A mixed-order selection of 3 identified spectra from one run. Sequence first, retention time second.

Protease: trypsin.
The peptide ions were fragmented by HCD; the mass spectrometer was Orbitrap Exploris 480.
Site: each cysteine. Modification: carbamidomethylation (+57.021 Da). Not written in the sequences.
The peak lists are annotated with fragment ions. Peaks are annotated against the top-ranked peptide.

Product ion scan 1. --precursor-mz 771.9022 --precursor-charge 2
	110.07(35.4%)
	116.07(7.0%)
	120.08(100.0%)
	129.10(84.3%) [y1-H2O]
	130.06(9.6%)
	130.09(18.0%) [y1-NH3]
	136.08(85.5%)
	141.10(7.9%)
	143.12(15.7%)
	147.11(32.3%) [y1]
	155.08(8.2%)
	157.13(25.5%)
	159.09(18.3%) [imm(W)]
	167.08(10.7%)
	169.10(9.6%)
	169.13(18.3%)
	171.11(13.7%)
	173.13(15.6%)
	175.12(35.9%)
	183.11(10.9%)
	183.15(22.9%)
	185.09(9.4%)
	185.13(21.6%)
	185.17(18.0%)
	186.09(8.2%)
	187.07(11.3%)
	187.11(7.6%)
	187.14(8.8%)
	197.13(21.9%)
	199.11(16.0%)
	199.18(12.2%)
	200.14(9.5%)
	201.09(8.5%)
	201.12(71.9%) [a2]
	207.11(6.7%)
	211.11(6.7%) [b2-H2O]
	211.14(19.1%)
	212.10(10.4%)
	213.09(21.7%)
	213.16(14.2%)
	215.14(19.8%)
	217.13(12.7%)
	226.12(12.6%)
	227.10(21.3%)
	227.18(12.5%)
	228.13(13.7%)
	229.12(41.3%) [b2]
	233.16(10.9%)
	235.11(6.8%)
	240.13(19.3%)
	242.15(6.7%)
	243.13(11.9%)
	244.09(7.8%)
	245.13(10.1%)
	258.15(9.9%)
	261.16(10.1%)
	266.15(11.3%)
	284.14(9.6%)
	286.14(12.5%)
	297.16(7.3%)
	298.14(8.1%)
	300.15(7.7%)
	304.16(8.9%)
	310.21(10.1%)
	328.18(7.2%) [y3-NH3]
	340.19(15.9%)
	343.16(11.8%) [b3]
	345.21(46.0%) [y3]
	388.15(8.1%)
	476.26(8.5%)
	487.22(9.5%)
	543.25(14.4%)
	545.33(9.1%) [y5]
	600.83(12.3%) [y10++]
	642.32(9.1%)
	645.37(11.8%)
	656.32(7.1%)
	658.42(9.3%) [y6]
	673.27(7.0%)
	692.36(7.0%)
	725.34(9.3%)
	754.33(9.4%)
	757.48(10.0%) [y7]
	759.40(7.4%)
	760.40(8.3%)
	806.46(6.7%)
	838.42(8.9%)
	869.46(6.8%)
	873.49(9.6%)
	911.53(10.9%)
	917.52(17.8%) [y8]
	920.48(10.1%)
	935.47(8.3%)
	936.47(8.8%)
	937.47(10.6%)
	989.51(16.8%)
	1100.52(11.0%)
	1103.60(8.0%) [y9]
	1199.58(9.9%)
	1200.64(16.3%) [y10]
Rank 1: DINPWCVISIPTK, 99%
RT: 72.7 min

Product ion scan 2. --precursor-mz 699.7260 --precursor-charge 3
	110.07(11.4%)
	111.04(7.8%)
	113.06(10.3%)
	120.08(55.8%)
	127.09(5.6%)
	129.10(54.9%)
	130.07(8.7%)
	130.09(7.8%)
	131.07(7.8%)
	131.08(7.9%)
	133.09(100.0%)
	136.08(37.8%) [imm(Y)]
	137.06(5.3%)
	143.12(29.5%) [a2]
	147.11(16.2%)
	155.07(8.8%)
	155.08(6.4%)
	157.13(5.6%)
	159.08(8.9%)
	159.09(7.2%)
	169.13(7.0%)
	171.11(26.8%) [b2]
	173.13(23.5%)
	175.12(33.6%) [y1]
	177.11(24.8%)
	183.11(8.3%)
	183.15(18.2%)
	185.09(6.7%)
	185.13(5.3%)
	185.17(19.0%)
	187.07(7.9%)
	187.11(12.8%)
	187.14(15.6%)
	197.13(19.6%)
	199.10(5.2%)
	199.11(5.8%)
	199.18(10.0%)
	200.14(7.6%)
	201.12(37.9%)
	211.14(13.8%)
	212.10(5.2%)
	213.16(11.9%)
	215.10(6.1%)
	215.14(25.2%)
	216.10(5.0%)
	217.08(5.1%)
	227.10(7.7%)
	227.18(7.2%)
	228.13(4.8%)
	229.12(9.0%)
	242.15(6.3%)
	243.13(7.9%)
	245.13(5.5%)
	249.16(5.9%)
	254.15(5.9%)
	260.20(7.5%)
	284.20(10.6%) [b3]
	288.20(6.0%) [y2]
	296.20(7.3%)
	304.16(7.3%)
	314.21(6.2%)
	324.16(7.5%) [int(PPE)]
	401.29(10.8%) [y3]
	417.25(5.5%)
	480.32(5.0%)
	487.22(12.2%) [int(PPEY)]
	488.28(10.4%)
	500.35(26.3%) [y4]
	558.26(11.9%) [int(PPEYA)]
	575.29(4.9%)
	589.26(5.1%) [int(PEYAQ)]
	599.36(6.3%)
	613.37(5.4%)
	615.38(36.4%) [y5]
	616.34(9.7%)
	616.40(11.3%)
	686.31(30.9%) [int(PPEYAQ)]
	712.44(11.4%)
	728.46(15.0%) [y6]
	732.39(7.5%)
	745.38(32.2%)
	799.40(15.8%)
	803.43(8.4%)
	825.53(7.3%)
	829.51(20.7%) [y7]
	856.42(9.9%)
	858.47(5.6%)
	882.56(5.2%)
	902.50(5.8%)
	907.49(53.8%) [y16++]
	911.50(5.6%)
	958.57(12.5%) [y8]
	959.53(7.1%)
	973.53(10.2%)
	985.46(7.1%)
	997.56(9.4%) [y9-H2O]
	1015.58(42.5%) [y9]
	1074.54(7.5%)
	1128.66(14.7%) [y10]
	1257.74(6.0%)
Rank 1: GLIPPEYAQIGETLDVIIR, 99%
RT: 77.1 min

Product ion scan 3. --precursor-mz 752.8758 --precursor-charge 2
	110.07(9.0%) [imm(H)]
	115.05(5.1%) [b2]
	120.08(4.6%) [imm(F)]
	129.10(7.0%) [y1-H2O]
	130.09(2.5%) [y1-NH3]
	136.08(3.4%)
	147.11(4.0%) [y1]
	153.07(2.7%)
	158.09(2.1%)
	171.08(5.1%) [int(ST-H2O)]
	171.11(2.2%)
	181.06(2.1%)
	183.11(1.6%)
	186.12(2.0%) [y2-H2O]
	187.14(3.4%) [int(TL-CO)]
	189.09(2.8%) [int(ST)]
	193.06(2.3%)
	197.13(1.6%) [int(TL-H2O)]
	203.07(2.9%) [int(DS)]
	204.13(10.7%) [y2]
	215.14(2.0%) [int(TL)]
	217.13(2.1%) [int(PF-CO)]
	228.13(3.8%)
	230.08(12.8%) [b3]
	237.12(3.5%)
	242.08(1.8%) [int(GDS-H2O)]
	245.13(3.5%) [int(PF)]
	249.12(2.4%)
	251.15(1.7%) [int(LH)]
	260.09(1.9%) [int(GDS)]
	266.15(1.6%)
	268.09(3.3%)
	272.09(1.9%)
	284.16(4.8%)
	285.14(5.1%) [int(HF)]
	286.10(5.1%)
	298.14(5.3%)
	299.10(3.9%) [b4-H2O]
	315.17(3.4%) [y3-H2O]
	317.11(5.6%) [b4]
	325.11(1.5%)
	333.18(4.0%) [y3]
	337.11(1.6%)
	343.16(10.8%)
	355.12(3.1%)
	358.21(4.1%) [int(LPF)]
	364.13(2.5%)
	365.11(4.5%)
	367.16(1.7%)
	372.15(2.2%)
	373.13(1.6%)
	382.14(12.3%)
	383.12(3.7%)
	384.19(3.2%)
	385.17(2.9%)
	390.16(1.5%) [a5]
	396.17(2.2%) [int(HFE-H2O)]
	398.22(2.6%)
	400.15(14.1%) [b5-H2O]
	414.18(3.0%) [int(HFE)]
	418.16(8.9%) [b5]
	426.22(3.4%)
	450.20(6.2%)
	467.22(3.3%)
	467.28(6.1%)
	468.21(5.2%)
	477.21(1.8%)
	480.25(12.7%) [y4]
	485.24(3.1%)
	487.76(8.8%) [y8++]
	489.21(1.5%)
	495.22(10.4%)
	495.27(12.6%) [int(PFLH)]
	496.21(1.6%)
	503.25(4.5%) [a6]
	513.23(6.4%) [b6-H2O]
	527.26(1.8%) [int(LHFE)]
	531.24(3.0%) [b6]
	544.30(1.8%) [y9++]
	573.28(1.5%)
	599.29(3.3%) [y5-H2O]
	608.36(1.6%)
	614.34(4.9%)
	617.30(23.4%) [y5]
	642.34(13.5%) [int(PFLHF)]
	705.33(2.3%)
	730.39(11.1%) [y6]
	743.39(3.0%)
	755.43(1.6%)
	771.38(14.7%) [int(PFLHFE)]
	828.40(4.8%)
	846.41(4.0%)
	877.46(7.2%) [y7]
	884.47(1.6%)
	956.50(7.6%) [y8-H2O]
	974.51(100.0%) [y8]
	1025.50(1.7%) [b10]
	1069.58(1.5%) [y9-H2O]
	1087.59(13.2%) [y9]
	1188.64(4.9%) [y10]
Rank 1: GGDSTLPFLHFEGK, 99%
RT: 64.7 min